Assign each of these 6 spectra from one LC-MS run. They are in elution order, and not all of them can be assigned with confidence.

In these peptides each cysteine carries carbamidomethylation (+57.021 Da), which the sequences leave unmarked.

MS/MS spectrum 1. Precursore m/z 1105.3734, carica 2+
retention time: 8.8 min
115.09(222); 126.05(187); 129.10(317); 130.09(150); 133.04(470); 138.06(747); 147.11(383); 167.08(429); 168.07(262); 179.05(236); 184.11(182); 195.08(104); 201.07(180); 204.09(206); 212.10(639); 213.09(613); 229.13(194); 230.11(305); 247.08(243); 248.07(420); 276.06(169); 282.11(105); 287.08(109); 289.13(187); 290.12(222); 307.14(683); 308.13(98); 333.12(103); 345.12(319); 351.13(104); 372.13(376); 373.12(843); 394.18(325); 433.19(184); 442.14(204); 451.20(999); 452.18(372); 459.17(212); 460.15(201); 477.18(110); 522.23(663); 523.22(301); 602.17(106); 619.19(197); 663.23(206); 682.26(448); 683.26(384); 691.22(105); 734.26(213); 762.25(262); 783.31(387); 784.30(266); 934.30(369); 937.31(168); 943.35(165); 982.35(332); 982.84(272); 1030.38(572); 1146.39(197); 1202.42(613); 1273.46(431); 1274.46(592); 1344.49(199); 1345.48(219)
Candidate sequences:
  MDPN(+0.98)CSCAAGDSCTCAGSCK	high
Calculated mass: 2208.7309 Da | Bond coverage: 14 of 19 | Organism: Homo sapiens
Peaks accounted for:
147.11,y1
307.14,y2
394.18,y3
451.20,y4
522.23,y5
682.26,y6
783.31,y7
943.35,y8
1030.38,y9
1202.42,y11
1273.46,y12
1344.49,y13
982.35,y18++
247.08,b2
619.19,b5
129.10,y1-H2O
130.09,y1-NH3
289.13,y2-H2O
290.12,y2-NH3
433.19,y4-H2O
373.12,int(PN(+0.98)C)
460.15,int(PN(+0.98)CS)
691.22,int(PN(+0.98)CSCA)
133.04,imm C(cam)
1274.46,y12 iso1
1345.48,y13 iso1

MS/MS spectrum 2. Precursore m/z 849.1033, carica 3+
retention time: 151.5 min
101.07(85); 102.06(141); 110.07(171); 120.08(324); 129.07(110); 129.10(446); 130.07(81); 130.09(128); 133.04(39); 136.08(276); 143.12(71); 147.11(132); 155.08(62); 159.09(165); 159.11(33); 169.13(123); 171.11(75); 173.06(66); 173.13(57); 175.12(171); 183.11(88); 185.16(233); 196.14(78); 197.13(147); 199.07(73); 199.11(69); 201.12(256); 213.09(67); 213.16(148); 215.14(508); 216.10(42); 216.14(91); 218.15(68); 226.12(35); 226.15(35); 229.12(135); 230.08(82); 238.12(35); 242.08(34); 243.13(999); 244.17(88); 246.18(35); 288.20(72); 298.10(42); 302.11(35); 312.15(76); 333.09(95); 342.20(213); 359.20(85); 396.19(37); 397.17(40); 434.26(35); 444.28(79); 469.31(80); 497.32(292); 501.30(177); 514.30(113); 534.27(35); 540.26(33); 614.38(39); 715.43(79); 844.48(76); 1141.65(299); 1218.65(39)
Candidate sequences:
  LEVLGCDWTDSKPTVETLGPTVK	fairly high
Calculated mass: 2544.2782 Da | Bond coverage: 10 of 22 | Organism: Homo sapiens
Peaks accounted for:
147.11,y1
246.18,y2
444.28,y4
501.30,y5
614.38,y6
715.43,y7
844.48,y8
1141.65,y11
243.13,b2
342.20,b3
129.10,y1-H2O
130.09,y1-NH3
215.14,a2
333.09,int(GCD)
102.06,imm E
133.04,imm C(cam)
159.09,imm W

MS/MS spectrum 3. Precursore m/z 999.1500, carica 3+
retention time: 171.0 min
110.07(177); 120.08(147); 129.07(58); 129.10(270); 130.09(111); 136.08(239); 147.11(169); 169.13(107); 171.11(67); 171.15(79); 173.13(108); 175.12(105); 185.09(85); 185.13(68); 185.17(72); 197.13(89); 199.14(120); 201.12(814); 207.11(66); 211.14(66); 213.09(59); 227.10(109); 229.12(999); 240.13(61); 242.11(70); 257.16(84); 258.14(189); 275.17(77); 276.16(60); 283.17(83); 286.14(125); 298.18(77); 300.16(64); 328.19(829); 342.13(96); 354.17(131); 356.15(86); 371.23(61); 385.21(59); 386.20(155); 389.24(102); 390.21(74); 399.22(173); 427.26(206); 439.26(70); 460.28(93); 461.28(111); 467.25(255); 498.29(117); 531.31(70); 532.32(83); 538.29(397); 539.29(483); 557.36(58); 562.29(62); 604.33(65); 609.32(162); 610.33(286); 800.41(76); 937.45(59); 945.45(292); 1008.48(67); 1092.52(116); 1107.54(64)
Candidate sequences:
  DLVVAYGTTENSPVTFAHFPEDTVEQK as its M+1 isotope	medium
  DLVVAYGTTEN(+0.98)SPVTFAHFPEDTVEQK	very low
Either deamidation, or the instrument picked a heavier isotope.
Organism: Homo sapiens
Peaks accounted for (top candidate):
147.11,y1
275.17,y2
604.33,y5
945.45,y8
1092.52,y9
229.12,b2
328.19,b3
427.26,b4
498.29,b5
129.10,y1-H2O
130.09,y1-NH3
257.16,y2-H2O
258.14,y2-NH3
386.20,y3-H2O
201.12,a2
169.13,int(PV-CO)
171.11,int(VA)
171.15,int(VV-CO)
185.09,int(SP)
197.13,int(PV)
199.14,int(VV)
227.10,int(PE)
298.18,int(PVT)
342.13,int(PED)
385.21,int(SPVT)
110.07,imm H
120.08,imm F
136.08,imm Y

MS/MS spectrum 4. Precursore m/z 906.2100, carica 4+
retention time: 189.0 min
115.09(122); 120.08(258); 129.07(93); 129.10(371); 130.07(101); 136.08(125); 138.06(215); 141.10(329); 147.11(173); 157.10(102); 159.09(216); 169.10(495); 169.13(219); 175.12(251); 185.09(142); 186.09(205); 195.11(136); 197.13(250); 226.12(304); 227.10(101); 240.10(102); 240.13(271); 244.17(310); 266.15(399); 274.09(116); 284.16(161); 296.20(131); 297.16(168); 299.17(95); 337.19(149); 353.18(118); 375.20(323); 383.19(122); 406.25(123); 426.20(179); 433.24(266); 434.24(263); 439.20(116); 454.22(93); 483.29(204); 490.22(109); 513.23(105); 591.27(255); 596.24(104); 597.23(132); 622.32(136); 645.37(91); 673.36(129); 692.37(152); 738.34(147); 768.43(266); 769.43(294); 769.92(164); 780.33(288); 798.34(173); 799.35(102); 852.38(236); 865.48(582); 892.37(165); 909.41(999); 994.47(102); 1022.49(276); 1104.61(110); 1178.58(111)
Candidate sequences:
  ANLEAFTVDKDITLTN(+0.98)DKPATAIGVIGNFTDAER	medium
  ANLEAFTVDKDITLTNDKPATAIGVIGNFTDAER as its M+1 isotope	very low
Either deamidation, or the instrument picked a heavier isotope.
Organism: Homo sapiens
Peaks accounted for (top candidate):
175.12,y1
375.20,y3
490.22,y4
591.27,y5
738.34,y6
852.38,y7
909.41,y8
1022.49,y9
1178.58,y11
186.09,b2
299.17,b3
892.37,y8-NH3
120.08,imm F

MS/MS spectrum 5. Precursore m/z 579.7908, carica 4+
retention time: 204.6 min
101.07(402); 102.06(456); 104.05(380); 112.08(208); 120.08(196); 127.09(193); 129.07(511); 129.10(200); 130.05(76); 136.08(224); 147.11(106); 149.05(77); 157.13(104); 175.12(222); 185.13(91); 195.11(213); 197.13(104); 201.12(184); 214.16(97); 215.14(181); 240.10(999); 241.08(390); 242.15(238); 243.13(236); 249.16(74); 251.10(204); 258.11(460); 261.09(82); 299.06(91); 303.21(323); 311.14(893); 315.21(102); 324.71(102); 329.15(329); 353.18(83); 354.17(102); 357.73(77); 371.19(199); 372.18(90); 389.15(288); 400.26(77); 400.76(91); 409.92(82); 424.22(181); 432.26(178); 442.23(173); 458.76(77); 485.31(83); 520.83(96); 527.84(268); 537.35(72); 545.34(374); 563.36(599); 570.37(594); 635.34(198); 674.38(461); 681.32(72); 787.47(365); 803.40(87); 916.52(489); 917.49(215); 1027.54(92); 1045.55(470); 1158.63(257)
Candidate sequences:
  EQALQEAMEQLEQ(+0.98)LELERK	high
Calculated mass: 2315.1315 Da | Bond coverage: 12 of 18 | Organism: Homo sapiens
Peaks accounted for:
147.11,y1
303.21,y2
432.26,y3
545.34,y4
674.38,y5
787.47,y6
916.52,y7
458.76,y7++
1045.55,y8
1158.63,y9
258.11,b2
329.15,b3
442.23,b4
129.10,y1-H2O
1027.54,y8-H2O
635.34,y10-NH3++
240.10,b2-H2O
241.08,b2-NH3
311.14,b3-H2O
424.22,b4-H2O
681.32,b6-H2O
102.06,a1
157.13,int(AL-CO)
185.13,int(AL)
214.16,int(LQ-CO)
215.14,int(LE-CO)
242.15,int(LQ)
243.13,int(LE)
261.09,int(ME)
353.18,int(LQE-H2O)
354.17,int(LEQ(+0.98)-H2O)
371.19,int(LQE)
372.18,int(LEQ(+0.98))
389.15,int(MEQ)
101.07,imm Q
104.05,imm M

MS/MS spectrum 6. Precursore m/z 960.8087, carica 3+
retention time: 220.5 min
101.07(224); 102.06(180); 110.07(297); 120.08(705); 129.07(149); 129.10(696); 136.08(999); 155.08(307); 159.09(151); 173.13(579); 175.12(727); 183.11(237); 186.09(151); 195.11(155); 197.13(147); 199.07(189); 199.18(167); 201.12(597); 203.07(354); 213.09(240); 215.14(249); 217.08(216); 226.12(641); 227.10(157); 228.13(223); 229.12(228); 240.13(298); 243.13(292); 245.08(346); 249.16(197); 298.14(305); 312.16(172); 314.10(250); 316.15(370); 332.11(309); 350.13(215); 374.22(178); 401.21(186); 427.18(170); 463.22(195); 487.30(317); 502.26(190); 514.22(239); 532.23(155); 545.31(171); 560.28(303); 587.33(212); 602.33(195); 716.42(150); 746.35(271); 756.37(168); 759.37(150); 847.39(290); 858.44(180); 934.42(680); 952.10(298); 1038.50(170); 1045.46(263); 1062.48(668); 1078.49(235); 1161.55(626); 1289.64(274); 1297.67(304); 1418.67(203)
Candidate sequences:
  LSDESLDSFLIELEKVQSTGEGEAQR	high
Calculated mass: 2879.4036 Da | Bond coverage: 13 of 25 | Organism: Homo sapiens
Peaks accounted for:
175.12,y1
374.22,y3
560.28,y5
746.35,y7
847.39,y8
934.42,y9
1062.48,y10
1161.55,y11
1289.64,y12
1418.67,y13
201.12,b2
316.15,b3
532.23,b5
1045.46,y10-NH3
183.11,b2-H2O
298.14,b3-H2O
427.18,b4-H2O
514.22,b5-H2O
173.13,a2
199.07,int(ES-H2O)
203.07,int(SD)
215.14,int(IE-CO)
217.08,int(ES)
228.13,int(VQ)
229.12,int(LD)
243.13,int(IE)
245.08,int(DE)
314.10,int(SDE-H2O)
332.11,int(SDE)
350.13,int(DSF)
463.22,int(LDSF)
101.07,imm Q
102.06,imm E
120.08,imm F

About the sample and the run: Source species: Homo sapiens. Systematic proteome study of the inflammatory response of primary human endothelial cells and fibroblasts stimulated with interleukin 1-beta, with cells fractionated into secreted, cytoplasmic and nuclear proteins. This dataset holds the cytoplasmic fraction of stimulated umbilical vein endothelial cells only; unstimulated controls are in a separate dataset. Sample details: strain: HUVEC (primary human umbilical vein endothelial cells); material: endothelial cells; treatment: interleukin 1-beta; extract: cytoplasmic fraction; method: Q Exactive, data-dependent acquisition, label-free. Digestion of the proteins employed trypsin. Which fragmentation method? HCD.